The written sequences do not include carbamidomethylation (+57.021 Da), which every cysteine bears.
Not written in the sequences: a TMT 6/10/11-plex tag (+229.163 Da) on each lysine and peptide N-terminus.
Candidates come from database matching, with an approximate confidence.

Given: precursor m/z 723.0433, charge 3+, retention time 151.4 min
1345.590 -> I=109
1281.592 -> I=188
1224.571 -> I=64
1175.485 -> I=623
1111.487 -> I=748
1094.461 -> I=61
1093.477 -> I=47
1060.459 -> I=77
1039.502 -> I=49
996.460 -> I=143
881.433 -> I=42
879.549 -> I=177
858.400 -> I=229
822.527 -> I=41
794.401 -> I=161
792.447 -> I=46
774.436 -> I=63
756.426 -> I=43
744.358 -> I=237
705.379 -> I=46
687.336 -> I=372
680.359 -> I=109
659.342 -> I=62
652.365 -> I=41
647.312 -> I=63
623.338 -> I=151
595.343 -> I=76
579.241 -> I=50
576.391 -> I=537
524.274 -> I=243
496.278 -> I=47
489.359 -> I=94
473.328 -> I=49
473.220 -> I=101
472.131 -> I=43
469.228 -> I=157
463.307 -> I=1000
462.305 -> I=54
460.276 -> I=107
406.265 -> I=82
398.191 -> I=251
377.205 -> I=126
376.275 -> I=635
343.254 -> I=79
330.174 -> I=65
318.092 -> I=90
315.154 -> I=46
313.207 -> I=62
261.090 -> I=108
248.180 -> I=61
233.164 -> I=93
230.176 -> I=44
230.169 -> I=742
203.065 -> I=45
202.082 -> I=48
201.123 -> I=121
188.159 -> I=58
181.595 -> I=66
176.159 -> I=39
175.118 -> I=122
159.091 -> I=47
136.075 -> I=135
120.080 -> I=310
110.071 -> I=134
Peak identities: imm(F) 120.080 | imm(Y) 136.075 | internal-LS 201.123 | internal-NS 202.082 | internal-SD 203.065 | tag ion 230.169 | internal-SDD 318.092 | y1 376.275 | b1 377.205 | b2-CH4SO 460.276 | y2 463.307 | a2 496.278 | b2 524.274 | y3 576.391 | b3-CH4SO 623.338 | a3 659.342 | b4-CH4SO 680.359 | b3 687.336 | b4 744.358 | b5-CH4SO 794.401 | y5 822.527 | b5 858.400 | y6 879.549 | b6-CH4SO 881.433 | b7-CH4SO 996.460 | b7 1060.459 | b8-CH4SO 1111.487 | b8 1175.485 | b9-CH4SO 1224.571 | b10-CH4SO 1281.592 | b10 1345.590
Plausible peptides:
- M[Oxidation]FYGNSDDIGVFLSK: 99%
Formula: C93[13C]8H153N19[15N]2O29S; Monoisotopic mass: 2166.1073 Da; Precursor error: +0.4 ppm; Share of listed intensity explained: 76%; Backbone bonds with an ion: 12 of 14; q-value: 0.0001; Source protein: Recombining binding protein suppressor of hairless (RBPJ, A0A4X1V9N0); Observed mass: 2166.108 Da

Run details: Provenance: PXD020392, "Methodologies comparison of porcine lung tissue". The biological source of the sample is Sus scrofa domesticus. The sample: material: lung tissue; tmt mix: control and hydrogen sulfide inhalation lung samples; fraction: fraction 4. Proteins were cut into peptides with trypsin. Fragmentation: HCD; instrument: Orbitrap Fusion Lumos.